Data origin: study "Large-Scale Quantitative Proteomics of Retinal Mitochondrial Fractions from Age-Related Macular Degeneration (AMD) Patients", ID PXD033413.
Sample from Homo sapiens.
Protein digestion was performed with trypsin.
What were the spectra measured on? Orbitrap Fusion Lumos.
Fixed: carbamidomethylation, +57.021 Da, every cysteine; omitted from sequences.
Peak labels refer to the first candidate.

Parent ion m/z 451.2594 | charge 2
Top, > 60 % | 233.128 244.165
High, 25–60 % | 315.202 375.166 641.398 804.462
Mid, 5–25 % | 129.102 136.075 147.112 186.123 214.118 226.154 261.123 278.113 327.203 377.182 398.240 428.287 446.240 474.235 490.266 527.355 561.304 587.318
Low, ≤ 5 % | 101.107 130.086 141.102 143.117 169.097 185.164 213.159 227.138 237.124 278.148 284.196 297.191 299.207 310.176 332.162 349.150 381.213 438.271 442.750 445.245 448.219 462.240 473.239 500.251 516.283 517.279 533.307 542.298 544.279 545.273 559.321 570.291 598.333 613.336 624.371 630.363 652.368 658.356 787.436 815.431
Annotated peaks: 147.112 = y1+ | 244.165 = y2+ | 315.202 = y3+ | 428.287 = y4+ | 527.355 = y5+ | 641.398 = y6+ | 804.462 = y7+ | 261.123 = b2+ | 375.166 = b3+ | 474.235 = b4+ | 587.318 = b5+ | 658.356 = b6+ | 129.102 = y1-H2O+ | 130.086 = y1-NH3+ | 226.154 = y2-H2O+ | 227.138 = y2-NH3+ | 297.191 = y3-H2O+ | 624.371 = y6-NH3+ | 787.436 = y7-NH3+ | 570.291 = b5-NH3+ | 233.128 = a2+ | 446.240 = a4+ | 559.321 = a5+ | 630.363 = a6+ | 442.750 = p-NH3++ | 141.102 = int AP-CO | 169.097 = int AP | 185.164 = int VL-CO | 186.123 = int NV-CO | 213.159 = int VL | 214.118 = int NV | 278.113 = int YN | 284.196 = int VLA | 327.203 = int NVL | 377.182 = int YNV | 398.240 = int NVLA | 490.266 = int YNVL | 101.107 = imm(K) | 136.075 = imm(Y)
Peptide: PYNVLAPK
Probability: 99%
Other candidates: n/a
PTMs: none | Formula: C43H68N10O11 | Precursor mass error: -2.9 ppm | Matched intensity: 90% | Bonds covered: 7 of 7 | Protein: Cytochrome c oxidase subunit 5B, mitochondrial (COX5B, P10606) | Residues: 61-68 | Species: Homo sapiens | Measured neutral mass: 900.504 Da